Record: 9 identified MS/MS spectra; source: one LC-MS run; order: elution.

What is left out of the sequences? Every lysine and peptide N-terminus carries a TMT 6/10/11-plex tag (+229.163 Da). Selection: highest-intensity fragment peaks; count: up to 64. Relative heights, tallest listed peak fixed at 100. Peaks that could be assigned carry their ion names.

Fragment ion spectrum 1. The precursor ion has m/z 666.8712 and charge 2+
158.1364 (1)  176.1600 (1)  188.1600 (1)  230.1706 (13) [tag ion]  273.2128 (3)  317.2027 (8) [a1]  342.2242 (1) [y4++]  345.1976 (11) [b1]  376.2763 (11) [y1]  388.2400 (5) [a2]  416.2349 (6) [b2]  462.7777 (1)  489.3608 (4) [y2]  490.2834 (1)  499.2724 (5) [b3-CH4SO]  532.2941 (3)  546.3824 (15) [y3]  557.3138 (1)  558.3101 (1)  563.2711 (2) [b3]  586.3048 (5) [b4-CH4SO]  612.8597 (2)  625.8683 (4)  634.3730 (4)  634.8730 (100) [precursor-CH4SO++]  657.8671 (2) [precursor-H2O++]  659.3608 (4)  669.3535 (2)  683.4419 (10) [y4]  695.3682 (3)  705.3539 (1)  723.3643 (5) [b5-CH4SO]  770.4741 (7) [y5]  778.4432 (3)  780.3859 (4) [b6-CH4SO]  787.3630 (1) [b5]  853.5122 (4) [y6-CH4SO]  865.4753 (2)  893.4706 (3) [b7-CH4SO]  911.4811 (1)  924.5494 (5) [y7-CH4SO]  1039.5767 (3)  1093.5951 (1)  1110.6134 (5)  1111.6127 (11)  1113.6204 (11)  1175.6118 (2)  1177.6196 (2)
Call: DAM(ox)SHGLK
Confidence: confident, 99%

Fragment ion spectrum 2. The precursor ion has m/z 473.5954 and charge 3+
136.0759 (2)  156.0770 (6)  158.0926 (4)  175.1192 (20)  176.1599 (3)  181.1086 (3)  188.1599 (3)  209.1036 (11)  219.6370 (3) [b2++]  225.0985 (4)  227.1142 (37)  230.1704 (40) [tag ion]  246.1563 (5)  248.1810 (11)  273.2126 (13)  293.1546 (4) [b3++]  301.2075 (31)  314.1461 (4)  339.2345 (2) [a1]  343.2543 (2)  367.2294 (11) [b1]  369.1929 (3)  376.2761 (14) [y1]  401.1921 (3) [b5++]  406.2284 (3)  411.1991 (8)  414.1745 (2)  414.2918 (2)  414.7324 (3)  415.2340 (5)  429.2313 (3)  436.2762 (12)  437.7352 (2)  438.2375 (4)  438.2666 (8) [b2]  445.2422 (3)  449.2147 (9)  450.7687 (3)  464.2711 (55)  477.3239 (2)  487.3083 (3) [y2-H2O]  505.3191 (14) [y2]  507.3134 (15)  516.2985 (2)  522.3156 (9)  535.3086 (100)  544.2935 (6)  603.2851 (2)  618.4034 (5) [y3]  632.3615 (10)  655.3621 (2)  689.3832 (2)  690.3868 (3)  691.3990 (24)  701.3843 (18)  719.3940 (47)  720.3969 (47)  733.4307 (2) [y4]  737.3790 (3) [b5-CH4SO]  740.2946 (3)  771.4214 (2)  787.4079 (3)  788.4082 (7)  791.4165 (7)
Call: HAM(ox)TDIEK
Confidence: fairly confident, 90%

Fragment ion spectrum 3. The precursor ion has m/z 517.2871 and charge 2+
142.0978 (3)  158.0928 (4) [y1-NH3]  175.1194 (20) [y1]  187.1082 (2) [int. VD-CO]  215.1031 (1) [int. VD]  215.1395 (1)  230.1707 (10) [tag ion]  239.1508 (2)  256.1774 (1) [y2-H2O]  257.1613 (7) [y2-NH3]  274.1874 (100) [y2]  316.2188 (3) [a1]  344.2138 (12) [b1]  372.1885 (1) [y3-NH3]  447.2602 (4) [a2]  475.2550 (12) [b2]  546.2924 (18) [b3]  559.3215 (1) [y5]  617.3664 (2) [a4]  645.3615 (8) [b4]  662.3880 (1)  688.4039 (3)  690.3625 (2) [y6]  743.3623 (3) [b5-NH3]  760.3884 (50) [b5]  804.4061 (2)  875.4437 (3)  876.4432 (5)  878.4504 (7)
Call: NMAVDVR
Confidence: confident, 99%

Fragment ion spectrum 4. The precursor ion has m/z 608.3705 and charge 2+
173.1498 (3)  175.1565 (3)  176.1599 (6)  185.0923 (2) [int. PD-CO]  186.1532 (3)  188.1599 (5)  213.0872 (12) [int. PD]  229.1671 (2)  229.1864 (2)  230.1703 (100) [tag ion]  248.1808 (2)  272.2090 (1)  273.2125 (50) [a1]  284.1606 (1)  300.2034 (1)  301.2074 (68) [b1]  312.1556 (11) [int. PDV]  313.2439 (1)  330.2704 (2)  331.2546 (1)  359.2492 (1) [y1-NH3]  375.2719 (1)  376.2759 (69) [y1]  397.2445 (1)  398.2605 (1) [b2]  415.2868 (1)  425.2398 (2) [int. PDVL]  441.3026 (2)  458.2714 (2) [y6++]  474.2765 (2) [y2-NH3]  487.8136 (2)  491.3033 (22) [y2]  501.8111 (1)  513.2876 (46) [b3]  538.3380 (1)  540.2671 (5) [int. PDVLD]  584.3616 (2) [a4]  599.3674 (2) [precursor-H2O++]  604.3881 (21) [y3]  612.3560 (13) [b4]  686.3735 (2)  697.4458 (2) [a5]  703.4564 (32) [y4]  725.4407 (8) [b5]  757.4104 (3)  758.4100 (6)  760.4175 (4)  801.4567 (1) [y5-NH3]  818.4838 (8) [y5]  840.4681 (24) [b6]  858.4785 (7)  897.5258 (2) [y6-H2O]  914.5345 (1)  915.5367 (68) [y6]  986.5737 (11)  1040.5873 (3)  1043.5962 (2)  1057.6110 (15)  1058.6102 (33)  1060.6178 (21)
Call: APDVLDK
Confidence: confident, 99%

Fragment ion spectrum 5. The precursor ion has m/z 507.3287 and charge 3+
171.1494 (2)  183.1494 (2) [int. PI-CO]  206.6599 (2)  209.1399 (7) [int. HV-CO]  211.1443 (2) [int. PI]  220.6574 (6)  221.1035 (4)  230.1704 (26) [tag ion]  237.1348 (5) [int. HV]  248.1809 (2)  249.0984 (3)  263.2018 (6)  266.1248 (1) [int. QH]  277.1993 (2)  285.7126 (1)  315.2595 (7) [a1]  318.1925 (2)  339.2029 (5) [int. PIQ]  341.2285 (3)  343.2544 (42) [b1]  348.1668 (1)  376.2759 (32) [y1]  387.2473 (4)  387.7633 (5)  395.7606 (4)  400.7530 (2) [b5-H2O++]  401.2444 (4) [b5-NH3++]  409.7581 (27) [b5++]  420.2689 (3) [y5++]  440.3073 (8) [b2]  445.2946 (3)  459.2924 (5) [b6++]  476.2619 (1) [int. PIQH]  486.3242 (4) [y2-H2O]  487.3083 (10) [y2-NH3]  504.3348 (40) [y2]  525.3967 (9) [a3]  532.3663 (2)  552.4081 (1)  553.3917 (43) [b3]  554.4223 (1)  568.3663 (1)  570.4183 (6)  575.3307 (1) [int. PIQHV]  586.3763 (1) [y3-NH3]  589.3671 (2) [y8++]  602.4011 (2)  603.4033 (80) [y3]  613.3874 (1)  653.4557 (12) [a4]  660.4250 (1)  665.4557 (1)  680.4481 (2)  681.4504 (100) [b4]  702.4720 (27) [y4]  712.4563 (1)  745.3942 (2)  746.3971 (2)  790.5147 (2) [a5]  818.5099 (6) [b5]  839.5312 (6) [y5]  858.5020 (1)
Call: LPIQHVVQK
Confidence: confident, 99%

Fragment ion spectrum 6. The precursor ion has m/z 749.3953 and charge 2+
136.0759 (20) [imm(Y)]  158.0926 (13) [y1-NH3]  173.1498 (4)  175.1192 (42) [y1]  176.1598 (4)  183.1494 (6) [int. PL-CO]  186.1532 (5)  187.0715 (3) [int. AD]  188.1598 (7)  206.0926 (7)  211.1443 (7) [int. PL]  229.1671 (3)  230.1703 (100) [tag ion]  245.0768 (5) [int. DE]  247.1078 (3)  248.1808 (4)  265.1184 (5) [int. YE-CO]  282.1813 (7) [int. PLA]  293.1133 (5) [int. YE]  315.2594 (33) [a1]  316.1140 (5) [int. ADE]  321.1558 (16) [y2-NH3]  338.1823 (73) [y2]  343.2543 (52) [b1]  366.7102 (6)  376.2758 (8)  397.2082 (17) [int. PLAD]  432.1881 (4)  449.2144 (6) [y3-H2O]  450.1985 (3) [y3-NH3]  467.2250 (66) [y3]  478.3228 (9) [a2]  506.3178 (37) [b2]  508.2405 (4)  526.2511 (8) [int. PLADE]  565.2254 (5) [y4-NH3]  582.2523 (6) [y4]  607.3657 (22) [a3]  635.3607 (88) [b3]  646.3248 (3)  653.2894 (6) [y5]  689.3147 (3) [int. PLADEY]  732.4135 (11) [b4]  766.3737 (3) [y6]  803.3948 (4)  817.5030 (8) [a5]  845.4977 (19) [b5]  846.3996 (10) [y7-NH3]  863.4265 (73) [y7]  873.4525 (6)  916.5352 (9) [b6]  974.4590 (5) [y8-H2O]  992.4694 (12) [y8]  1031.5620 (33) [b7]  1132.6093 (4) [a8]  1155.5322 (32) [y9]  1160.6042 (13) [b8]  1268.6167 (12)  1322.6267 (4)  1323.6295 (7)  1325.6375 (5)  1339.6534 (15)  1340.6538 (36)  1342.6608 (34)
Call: LYEPLADEYR
Confidence: confident, 99%

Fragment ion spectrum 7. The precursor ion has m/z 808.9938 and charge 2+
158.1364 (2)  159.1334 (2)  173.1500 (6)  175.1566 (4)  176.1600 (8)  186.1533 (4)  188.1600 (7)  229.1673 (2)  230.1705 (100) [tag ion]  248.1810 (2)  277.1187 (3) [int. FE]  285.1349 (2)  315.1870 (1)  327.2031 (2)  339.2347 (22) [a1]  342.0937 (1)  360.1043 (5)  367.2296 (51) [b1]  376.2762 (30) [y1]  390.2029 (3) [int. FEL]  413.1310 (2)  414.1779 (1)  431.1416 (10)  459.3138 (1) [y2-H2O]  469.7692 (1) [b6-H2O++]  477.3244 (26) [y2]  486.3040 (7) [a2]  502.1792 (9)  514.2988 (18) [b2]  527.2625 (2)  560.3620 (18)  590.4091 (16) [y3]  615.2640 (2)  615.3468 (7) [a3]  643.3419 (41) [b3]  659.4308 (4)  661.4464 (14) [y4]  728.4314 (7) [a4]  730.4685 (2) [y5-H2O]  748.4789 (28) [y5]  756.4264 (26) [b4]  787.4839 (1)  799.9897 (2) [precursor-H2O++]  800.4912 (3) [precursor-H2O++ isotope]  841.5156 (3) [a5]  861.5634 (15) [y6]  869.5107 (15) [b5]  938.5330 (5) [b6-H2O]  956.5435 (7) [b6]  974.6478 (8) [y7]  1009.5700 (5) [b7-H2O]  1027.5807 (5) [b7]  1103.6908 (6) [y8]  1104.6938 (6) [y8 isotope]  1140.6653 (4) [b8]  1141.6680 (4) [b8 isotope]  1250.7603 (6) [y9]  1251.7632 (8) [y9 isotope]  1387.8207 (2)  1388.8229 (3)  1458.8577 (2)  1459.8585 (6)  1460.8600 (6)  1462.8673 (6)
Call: HFELLSALTK
Confidence: confident, 99%

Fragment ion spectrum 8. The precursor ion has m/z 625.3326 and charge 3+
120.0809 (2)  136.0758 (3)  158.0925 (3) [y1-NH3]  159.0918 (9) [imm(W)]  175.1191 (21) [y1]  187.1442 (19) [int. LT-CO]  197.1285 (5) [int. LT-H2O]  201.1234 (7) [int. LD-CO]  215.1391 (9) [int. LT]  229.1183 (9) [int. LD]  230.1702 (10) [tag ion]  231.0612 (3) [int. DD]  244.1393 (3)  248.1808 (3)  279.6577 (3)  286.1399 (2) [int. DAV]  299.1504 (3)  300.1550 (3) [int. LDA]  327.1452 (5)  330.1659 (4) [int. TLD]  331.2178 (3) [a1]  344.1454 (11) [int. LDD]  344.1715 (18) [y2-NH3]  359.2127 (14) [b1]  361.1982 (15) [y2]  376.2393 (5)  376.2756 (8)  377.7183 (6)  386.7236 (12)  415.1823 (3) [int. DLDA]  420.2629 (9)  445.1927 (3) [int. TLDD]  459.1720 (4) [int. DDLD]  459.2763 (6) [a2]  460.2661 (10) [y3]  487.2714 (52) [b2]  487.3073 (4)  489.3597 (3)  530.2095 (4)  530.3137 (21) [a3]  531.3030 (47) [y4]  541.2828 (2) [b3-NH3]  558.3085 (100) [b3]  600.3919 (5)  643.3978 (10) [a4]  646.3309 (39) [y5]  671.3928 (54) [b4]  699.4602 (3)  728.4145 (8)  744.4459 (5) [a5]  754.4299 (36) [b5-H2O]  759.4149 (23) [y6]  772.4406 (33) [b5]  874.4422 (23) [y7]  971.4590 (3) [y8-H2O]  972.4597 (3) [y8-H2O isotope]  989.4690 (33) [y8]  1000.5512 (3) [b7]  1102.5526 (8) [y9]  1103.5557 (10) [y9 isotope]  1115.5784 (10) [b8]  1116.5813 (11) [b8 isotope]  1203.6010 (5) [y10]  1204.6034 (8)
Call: EQALTLDDLDAVWR
Confidence: confident, 99%

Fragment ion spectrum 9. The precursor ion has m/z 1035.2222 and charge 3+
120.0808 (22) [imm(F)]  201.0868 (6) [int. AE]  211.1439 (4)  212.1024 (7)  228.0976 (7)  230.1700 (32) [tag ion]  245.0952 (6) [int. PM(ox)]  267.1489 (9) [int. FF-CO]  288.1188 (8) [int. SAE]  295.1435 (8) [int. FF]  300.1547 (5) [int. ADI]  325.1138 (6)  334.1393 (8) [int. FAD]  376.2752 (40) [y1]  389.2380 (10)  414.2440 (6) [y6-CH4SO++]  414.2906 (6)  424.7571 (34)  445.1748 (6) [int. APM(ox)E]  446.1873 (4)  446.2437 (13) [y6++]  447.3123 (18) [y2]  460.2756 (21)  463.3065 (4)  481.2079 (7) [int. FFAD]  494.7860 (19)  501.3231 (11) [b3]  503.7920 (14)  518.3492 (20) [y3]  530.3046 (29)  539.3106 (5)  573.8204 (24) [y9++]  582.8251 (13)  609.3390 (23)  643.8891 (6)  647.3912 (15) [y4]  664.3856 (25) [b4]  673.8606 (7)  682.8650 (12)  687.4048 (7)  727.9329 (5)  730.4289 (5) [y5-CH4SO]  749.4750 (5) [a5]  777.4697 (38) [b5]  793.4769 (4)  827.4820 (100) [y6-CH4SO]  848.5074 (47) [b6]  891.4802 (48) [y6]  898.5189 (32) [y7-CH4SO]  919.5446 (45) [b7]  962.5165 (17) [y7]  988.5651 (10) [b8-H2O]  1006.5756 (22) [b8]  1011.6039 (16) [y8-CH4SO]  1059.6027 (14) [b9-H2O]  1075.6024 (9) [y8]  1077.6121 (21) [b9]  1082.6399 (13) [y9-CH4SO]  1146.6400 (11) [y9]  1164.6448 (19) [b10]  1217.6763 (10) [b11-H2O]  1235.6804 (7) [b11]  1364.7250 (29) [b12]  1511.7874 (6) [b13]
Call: TGLYLAASASAEFFADIALAPM(ox)EAAK
Confidence: confident, 99%

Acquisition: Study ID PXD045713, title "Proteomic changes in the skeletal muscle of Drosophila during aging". This sample is of Drosophila melanogaster origin. Sample conditions: run type: fraction series; strain: w1118; material: thorax (skeletal muscle), male; mixed conditions: age 1 week and 8 weeks; fraction: 13. Cleavage enzyme: trypsin. Fragmentation by HCD; spectra measured on Orbitrap Fusion.